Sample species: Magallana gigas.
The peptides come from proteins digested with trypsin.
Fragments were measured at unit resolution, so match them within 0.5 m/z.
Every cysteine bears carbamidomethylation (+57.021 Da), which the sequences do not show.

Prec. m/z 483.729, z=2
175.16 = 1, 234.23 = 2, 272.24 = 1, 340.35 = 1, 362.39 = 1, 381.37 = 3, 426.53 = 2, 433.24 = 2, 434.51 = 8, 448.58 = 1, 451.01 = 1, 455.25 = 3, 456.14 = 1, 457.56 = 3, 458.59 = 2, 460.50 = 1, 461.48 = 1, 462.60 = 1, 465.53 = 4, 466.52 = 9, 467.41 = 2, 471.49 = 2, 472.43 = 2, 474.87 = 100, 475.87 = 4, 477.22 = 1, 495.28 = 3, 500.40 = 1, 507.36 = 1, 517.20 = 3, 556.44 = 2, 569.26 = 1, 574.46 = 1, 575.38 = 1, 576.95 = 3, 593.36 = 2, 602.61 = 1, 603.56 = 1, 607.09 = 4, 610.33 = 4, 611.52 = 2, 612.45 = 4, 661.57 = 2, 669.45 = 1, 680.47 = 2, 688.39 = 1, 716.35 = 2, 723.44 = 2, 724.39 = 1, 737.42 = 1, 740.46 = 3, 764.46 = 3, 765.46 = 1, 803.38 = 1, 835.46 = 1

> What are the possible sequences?
QDLDNFSK
Confidence: 99%
Alternatives: none

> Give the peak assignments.
y(2): 234.23
y(3): 381.37
y(4): 495.28
y(5): 610.33
b(4)-NH3: 455.25
b(6)-NH3: 716.35
parent-H2O++: 474.87
y(5) M+1: 611.52

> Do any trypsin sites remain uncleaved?
Zero missed sites.

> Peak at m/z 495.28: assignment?
m/z 495.28 represents y(4), namely the last 4 residues (NFSK), charge 1+.